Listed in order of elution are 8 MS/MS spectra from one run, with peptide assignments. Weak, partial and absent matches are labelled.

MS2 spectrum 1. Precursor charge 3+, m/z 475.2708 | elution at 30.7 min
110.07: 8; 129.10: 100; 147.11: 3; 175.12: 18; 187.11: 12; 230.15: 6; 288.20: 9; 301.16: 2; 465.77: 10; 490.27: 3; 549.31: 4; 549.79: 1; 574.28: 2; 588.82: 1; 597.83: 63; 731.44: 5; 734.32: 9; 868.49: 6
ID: TKPTQHSVKELR
Confidence in the match: 99%
Elemental formula: C61H106N20O19 | Precursor mass error: -2.6 ppm | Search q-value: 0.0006 | Taxon: Pseudomonas putida
Interpreted peaks: imm(H) 110.07, y1 175.12, internal SV 187.11, b2 230.15, y2 288.20, y8-NH3++ 490.27, y9++ 549.31, y10-H2O++ 588.82, y10++ 597.83, y6 731.44, y7 868.49

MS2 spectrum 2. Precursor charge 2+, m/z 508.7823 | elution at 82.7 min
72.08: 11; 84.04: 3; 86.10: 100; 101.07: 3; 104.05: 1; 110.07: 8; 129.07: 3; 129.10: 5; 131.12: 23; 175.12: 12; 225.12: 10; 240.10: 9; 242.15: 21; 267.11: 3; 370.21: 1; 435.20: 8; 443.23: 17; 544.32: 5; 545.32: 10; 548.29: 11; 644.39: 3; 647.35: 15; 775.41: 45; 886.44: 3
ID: IQQVLMER
Confidence in the match: 99%
Elemental formula: C43H77N13O13S | Precursor mass error: +1.6 ppm | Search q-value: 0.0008 | Taxon: Pseudomonas putida
Interpreted peaks: imm(V) 72.08, imm(E-H2O) 84.04, imm(L/I) 86.10, imm(Q) 101.07, imm(M) 104.05, y1 175.12, b2-NH3 225.12, b2 242.15, b3 370.21, y3 435.20, y7-H2O++ 443.23, y4 548.29, y5 647.35, y6 775.41, y7-NH3 886.44

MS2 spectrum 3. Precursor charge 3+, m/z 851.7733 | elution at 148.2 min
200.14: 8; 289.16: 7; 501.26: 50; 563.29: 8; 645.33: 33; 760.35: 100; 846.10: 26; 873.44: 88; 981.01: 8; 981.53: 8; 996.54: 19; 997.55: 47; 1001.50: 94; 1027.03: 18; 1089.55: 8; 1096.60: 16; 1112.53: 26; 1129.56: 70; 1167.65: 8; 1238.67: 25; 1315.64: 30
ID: TAAKEPVKNADLWQQLDEQVNR
Confidence in the match: 90%
Elemental formula: C110H177N33O37 | Precursor mass error: -0.1 ppm | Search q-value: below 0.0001 | Taxon: Pseudomonas putida
Interpreted peaks: internal AK 200.14, y2 289.16, b5 501.26, b11++ 563.29, y5 645.33, y6 760.35, parent-NH3+++ 846.10, y7 873.44, y8 1001.50, y17++ 1027.03, y9-NH3 1112.53, y9 1129.56, b12 1238.67, y10 1315.64

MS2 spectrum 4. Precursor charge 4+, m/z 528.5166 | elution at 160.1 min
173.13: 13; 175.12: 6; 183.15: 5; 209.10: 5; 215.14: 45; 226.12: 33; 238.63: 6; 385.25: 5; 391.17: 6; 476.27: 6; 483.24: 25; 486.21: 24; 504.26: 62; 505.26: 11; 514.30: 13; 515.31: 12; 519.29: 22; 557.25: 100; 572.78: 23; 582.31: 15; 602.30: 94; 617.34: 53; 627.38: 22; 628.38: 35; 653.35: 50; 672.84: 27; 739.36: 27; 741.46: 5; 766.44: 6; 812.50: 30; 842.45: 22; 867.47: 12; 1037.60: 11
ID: HAYNAPLSIYELHPGSWR
Confidence in the match: 99%
Elemental formula: C98H139N27O26 | Precursor mass error: -0.6 ppm | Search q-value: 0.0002 | Taxon: Pseudomonas putida
Interpreted peaks: y1 175.12, b2 209.10, b4 486.21, y4 505.26, b5 557.25, y9++ 572.78, y5 602.30, y11++ 672.84, y6 739.36

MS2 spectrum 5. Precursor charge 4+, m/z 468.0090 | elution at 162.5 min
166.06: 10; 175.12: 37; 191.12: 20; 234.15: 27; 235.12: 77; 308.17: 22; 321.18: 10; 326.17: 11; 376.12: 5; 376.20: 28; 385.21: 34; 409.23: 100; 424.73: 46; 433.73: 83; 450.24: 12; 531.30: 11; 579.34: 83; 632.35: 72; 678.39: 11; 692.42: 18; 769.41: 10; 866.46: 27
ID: VGLHLTGPLDPHTGWIR
Confidence in the match: 90%
Elemental formula: C86H133N25O22 | Precursor mass error: +0.6 ppm | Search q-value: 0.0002 | Taxon: Pseudomonas putida
Interpreted peaks: y1 175.12, internal PH 235.12, internal GLH 308.17, internal PLD 326.17, y6-H2O++ 376.20, y6++ 385.21, y7-H2O++ 424.73, y7++ 433.73, y4 531.30, y5 632.35, b7 678.39, y6 769.41, y7 866.46

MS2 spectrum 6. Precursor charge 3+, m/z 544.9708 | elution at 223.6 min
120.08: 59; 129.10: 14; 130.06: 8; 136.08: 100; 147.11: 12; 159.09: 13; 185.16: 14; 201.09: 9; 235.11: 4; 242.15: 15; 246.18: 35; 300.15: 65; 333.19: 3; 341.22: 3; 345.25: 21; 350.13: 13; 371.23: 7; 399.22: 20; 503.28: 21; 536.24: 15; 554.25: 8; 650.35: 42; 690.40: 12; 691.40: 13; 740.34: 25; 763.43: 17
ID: AAVVLPDGFLFGEGIK
Confidence in the match: 90%
Elemental formula: C78H121N17O21 | Precursor mass error: -1.1 ppm | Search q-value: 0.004 | Taxon: Pseudomonas putida
Interpreted peaks: imm(F) 120.08, y1-H2O 129.10, y1 147.11, b3 242.15, internal EGI 300.15, b4 341.22, y5 503.28, y6 650.35, y7 763.43

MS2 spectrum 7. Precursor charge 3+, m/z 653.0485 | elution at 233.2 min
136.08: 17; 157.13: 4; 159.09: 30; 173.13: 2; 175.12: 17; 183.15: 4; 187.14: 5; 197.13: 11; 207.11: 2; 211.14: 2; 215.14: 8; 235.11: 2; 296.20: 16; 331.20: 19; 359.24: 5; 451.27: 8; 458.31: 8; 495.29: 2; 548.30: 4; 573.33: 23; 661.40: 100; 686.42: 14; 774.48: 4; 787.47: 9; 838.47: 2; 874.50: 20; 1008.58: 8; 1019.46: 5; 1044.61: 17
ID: ITVLGATGSIGLSTLDVIAR
Confidence in the match: 90%
Elemental formula: C86H153N23O28 | Precursor mass error: -1.0 ppm | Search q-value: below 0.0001 | Taxon: Pseudomonas putida
Interpreted peaks: y1 175.12, a2 187.14, b2-H2O 197.13, b2 215.14, b3-H2O 296.20, y3 359.24, y4 458.31, y5 573.33, y6 686.42, y7 787.47, y8 874.50, y10 1044.61

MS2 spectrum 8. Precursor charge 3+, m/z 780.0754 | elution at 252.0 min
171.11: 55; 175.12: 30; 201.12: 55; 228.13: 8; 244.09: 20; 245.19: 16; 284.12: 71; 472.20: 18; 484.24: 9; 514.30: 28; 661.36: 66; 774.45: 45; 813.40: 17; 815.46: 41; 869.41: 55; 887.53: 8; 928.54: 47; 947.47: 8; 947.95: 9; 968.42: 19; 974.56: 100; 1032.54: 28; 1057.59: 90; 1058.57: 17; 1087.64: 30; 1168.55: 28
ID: ISPADLGNAEEAIELEREVGLL
Confidence in the match: 65%
Other candidates: ISPADLGNAEEALELEREVGLL, 20%
The I/L forms fit the peaks equally well.
Interpreted peaks for the leading candidate: b2 201.12, y2 245.19, internal PAD 284.12, b5 484.24, y7 815.46, y8 928.54, y9 1057.59, b12 1168.55

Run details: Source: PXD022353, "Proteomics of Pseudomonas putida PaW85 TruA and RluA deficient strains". This sample is of Pseudomonas putida KT2440 origin. Conditions of this sample: strain: PaW85 (KT2440 isogenic); material: whole cells; genotype: wild type; medium: M9 glucose + casamino acids; time: mid-log phase. Proteins were cut into peptides with trypsin. Instrument | LTQ Orbitrap XL.